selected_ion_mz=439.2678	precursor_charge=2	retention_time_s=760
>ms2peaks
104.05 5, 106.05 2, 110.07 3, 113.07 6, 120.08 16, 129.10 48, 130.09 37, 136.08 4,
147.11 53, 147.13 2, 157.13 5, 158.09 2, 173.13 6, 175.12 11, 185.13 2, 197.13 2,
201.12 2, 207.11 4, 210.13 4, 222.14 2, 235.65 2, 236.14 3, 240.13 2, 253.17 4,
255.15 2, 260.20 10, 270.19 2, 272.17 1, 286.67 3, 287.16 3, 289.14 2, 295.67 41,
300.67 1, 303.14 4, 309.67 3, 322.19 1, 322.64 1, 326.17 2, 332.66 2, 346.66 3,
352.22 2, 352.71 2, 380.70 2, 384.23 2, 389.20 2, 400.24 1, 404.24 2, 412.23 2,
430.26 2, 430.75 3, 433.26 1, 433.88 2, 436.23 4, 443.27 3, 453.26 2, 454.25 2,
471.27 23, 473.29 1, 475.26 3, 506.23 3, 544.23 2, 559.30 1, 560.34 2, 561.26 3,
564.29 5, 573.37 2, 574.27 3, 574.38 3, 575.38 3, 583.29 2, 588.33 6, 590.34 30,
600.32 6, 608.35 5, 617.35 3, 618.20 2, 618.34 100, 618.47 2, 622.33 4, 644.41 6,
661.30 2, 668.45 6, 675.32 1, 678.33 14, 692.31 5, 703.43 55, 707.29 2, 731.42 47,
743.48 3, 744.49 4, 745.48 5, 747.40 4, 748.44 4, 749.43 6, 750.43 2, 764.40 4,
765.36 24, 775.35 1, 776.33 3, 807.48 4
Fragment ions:
- 618.34: b5
- 703.43: a6
- 147.11: y1
- 129.10: y1-H2O
- 731.42: b6
- 130.09: y1-NH3
- 590.34: a5
- 471.27: b4
- 120.08: imm F
- 260.20: y2
- 600.32: b5-H2O
- 608.35: y5
- 253.17: b2-NH3
- 236.14: b4²⁺
- 430.75: precursor-NH3²⁺
- 309.67: b5²⁺
- 443.27: a4
- 270.19: b2
- 430.26: precursor-H2O²⁺
- 453.26: b4-H2O
- 454.25: b4-NH3
- 384.23: b3
- 300.67: b5-H2O²⁺
Peptide candidates:
1. IRNSFIK [0.85]
Modified residues: none; Formula: C40H68N12O10; Monoisotopic mass: 876.5181 Da; Bond coverage: 5 of 6; Organism: Akkermansia muciniphila; Measured neutral mass: 876.521 Da

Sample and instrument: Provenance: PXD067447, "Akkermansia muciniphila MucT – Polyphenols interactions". Taxonomy: Akkermansia muciniphila ATCC BAA-835. The sample: strain: MucT (ATCC BAA-835); material: cells; medium: basal medium; treatment: vehicle control; time: 21 h. Digestion: trypsin. Fragmentation: HCD; instrument: Orbitrap Exploris 480.